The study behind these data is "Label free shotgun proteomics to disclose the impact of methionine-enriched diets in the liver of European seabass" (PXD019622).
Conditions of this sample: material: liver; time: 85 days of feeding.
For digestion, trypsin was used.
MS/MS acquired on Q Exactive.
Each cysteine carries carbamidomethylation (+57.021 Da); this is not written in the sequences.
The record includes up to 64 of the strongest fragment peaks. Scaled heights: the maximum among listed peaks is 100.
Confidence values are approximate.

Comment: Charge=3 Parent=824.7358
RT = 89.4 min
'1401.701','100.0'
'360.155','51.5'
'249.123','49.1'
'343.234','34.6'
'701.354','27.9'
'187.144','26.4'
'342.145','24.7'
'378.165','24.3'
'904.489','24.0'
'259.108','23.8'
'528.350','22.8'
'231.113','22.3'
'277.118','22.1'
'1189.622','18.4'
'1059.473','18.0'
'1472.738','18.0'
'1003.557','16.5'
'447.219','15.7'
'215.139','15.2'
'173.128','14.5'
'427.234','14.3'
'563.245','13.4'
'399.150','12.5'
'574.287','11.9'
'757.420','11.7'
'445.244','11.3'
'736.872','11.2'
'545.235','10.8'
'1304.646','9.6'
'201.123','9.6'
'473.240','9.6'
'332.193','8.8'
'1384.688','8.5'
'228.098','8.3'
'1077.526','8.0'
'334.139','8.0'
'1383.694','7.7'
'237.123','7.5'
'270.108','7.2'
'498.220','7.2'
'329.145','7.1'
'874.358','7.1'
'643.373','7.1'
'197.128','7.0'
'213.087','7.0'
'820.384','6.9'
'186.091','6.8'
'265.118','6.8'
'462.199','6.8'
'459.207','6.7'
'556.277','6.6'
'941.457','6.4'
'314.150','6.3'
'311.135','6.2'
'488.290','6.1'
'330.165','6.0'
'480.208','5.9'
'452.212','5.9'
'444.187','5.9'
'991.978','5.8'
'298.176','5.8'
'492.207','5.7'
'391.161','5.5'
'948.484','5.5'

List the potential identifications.
EFTITGSTYAPDGEVFNDGKPVK
Reliability: secure
Alternatives: none

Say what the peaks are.
y3+ 343.234, y5+ 528.350, y6+ 643.373, y7+ 757.420, y8+ 904.489, y9+ 1003.557, y11+ 1189.622, y12+ 1304.646, y13+ 1401.701, y13++ 701.354, y14+ 1472.738, y14++ 736.872, b2+ 277.118, b3+ 378.165, y13-H2O+ 1383.694, b2-H2O+ 259.108, b3-H2O+ 360.155, b4-H2O+ 473.240, b5-H2O+ 574.287, a2+ 249.123, internal TI-CO 187.144, internal PV 197.128, internal PD 213.087, internal TI 215.139, internal TY-CO 237.123, internal TY 265.118, internal PDG 270.108, internal PDGE 399.150, internal PDGEV 498.220, y13-H2O+ iso1 1384.688

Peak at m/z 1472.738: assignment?
m/z 1472.738 is labelled y14+, which refers to the last 14 residues (APDGEVFNDGKPVK), charge 1+.

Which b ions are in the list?
b2 and b3.

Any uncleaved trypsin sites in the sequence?
Missed cleavages: none.